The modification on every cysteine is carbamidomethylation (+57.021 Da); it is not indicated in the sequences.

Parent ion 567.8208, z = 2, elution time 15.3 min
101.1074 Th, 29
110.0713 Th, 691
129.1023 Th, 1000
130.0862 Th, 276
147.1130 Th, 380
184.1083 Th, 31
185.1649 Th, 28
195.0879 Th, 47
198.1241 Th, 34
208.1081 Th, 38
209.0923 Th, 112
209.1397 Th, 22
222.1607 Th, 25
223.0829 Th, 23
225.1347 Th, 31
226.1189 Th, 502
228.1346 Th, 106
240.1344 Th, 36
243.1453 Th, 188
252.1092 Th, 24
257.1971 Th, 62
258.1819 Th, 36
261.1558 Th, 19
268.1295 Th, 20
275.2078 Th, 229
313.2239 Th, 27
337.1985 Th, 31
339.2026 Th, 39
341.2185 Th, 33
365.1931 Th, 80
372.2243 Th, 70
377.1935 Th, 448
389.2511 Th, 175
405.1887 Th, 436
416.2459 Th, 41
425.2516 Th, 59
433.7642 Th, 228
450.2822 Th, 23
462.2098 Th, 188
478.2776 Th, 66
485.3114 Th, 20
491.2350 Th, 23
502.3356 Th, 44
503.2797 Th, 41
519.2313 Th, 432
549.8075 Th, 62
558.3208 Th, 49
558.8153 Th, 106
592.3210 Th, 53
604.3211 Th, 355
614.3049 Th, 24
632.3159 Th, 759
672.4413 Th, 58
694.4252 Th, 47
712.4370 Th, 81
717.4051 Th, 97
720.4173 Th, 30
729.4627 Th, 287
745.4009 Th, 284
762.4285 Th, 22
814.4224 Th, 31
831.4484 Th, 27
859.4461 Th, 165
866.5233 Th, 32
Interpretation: M[Oxidation]GISNILKNK selected as M+1 (0.99)
Chemical formula: C48H88N14O15S | Share of listed intensity explained: 29% | Bonds covered: 5 of 9 | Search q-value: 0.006 | Neutral mass: 1133.627 Da (M+1 peak)
Marked peaks:
m/z 129.10: y1-H2O
m/z 147.11: y1
m/z 729.46: y6
m/z 130.09: y1-NH3
m/z 243.15: y2-H2O
m/z 389.25: y3
m/z 712.44: y6-NH3
m/z 372.22: y3-NH3
m/z 558.32: precursor-H2O^2+
m/z 502.34: y4
m/z 341.22: int. NIL
m/z 101.11: Imm-K
m/z 485.31: y4-NH3
m/z 261.16: y2

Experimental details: Digestion of the proteins employed trypsin. Fragmentation was carried out by HCD, with LTQ Orbitrap Velos as the instrument.